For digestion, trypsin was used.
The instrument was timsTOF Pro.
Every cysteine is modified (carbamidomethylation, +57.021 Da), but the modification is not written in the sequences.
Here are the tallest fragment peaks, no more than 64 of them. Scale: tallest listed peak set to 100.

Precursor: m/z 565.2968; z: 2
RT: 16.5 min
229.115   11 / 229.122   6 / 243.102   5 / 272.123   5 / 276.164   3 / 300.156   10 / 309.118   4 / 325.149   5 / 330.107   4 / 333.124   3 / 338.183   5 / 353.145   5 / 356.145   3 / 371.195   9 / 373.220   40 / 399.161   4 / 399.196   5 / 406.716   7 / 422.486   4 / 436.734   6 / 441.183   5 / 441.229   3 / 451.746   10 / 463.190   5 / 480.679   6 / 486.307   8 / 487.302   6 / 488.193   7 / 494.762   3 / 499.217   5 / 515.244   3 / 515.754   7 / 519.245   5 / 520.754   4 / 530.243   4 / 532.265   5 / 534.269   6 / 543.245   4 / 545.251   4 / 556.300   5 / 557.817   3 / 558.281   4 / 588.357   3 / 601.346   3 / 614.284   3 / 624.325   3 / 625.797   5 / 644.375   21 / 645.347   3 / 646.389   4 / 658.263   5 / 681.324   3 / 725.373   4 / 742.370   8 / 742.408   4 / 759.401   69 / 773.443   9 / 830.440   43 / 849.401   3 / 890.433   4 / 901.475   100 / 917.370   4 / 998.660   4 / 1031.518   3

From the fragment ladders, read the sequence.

The neutral mass of the precursor (m/z 565.2968, 2+) is 1128.579 Da.

y series, read from the C-terminus, beginning at water plus a proton (19.018):
y2 276.164: +257.146 = perhaps E + K, or R + T (order unknown)
y3 373.220: +97.056 = P
y4 486.307: +113.087 = L/I
y6 644.375: +158.068 = perhaps A + S, or G + T (order unknown)
y7 759.401: +115.026 = maybe D
y8 830.440: +71.039 = A
y9 901.475: +71.035 = A
MH+ - last y ion: 228.11 = perhaps D + L/I, or E + V, or M + P (order unknown)

b ladder, read from the N-terminal end, beginning with a proton (1.007):
b2 229.122: +228.115 = perhaps D + L/I, or E + V (order unknown)
b3 300.156: +71.034 = A
b4 371.195: +71.039 = A
b6 543.245: +172.050 = perhaps D + G (order unknown)

From b 543.245, y 644.375 and the neutral mass: 57.03 = G
From b 543.245, y 486.307 and the neutral mass: 101.04 = T

Combined: (228.115 Da)AA(115.026 Da)GTLP(257.146 Da). These steps give only the mass of each gap. L stands for leucine or isoleucine, which have the same mass.

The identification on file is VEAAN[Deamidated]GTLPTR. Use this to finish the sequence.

VE accounts for the 228.115 gap (calc. 228.111).
N[Deamidated] accounts for the 115.026 gap (calc. 115.027).
TR accounts for the 257.146 gap (calc. 257.149).
The whole peptide comes to 1128.578 Da, against 1128.579 measured.

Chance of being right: 0.99
Identified fragments: 276.16 -> y2; 373.22 -> y3; 486.31 -> y4; 644.38 -> y6; 759.40 -> y7; 830.44 -> y8; 901.48 -> y9; 515.75 -> y10++; 229.12 -> b2; 300.16 -> b3; 371.20 -> b4; 543.25 -> b6; 742.37 -> y7-NH3; 406.72 -> y8-H2O++; 515.24 -> a6; 556.30 -> p-H2O++; 272.12 -> int. EAA